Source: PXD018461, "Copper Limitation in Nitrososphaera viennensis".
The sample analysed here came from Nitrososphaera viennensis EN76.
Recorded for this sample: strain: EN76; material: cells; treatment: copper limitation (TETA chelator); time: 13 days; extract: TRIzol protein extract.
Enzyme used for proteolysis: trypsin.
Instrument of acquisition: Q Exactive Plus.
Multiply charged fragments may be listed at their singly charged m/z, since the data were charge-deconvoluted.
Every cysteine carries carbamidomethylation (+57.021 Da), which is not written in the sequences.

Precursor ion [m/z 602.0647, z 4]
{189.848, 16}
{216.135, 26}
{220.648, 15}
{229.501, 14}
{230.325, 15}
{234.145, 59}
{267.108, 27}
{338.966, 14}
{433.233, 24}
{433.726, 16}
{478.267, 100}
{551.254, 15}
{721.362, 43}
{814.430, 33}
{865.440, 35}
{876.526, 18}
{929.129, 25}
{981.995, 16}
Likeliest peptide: KEHAGTAGLVHGLNIEHYPFSK, probability 60%
Neutral mass: 2404.230 Da
Annotated peaks:
234.145,y2
478.267,y4
721.362,y12++
865.440,b9
433.233,b9++
814.430,b16++
216.135,y2-H2O
267.108,internal EH